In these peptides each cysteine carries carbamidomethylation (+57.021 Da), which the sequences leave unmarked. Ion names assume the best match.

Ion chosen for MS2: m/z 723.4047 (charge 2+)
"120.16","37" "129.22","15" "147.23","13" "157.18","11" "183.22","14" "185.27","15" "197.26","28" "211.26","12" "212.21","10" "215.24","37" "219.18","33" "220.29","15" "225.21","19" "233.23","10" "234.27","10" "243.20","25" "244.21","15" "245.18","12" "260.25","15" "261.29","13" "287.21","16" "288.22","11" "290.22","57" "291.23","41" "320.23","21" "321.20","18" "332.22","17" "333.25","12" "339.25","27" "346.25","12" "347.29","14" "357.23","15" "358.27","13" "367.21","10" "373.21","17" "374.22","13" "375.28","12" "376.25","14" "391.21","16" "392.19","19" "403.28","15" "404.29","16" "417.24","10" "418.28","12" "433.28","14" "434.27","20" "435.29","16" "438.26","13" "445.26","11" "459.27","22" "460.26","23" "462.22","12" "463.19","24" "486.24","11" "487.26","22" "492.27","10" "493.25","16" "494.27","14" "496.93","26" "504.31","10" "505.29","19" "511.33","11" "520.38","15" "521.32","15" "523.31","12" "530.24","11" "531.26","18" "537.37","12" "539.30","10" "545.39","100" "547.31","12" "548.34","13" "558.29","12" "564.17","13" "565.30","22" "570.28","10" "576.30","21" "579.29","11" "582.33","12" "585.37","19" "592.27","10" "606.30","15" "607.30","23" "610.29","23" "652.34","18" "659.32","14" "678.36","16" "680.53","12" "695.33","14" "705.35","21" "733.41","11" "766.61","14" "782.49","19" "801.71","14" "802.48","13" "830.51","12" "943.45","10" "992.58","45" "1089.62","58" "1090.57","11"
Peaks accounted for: 545.39 [y9²⁺], 1089.62 [y9], 992.58 [y8], 215.24 [a2], 120.16 [imm(F)], 339.25 [b3-H2O], 243.20 [b2], 782.49 [y6], 225.21 [b2-H2O], 520.38 [y4], 260.25 [y2], 357.23 [b3], 147.23 [y1], 523.31 [a5], 1090.57 [y9 isotope]
Proposed peptides: {"ELNPPIFDLFLK": 0.50, "ELNPPLFDLFLK": 0.50}
Leucine and isoleucine cannot be told apart here.

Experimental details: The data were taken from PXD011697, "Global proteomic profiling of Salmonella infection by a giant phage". Sample details: organism: Salmonella enterica serovar Typhimurium; material: cells; medium: M9CA medium with glucose. Proteolysis was carried out with trypsin. Mass spectrometer: Orbitrap Fusion Lumos. Fragments were measured at unit resolution, so match them within 0.5 m/z.